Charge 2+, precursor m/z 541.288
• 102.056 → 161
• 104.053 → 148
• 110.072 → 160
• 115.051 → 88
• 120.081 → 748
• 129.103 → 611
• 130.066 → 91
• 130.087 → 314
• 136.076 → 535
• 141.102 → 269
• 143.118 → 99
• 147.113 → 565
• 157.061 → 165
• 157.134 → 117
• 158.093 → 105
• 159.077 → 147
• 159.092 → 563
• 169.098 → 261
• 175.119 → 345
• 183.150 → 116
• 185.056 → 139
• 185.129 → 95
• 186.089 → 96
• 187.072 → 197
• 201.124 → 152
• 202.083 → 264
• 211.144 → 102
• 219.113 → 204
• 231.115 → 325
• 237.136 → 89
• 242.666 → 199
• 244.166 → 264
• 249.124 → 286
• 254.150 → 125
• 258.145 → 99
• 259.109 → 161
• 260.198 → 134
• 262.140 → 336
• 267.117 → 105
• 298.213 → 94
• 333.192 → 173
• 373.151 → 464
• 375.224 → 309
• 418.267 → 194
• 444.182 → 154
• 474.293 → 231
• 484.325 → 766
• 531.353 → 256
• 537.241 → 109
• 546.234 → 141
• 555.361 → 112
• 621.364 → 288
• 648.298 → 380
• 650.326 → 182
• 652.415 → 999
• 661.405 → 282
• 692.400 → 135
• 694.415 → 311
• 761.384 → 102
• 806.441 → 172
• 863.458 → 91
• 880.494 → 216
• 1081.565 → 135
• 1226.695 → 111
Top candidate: SNWYLGTIK 99%
PTMs: none; Chemical formula: C51H76N12O14; Monoisotopic mass: 1080.5604 Da; Backbone bonds with an ion: 6 of 8; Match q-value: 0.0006
Labelled peaks: {"y1-H2O": 129.103, "y1-NH3": 130.087, "imm(Y)": 136.076, "y1": 147.113, "imm(W)": 159.092, "b2-NH3": 185.056, "y4-NH3^2": 201.124, "b2": 202.083, "y2": 260.198, "y4": 418.267, "y5": 531.353, "y6": 694.415, "y7": 880.494, "precursor": 1081.565}

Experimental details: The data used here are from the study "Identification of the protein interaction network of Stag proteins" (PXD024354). Sample species: Homo sapiens. The study maps chromatin-bound STAG1 (SA1) interaction partners in HCT116 cells with and without acute auxin-induced RAD21 (cohesin) degradation. SA1 immunoprecipitations from untreated, auxin-treated, control siRNA and SA1 siRNA cells, plus IgG mock pulldowns, were compared by label-free quantification in three biological replicates. Experimental condition: strain: HCT116 RAD21-mAID-mClover OsTIR1; material: chromatin-bound protein immunoprecipitate. Proteins were digested with trypsin. The mass spectrometer was Q Exactive. Fragment peaks have been charge-reduced to 1+ wherever their charge could be determined.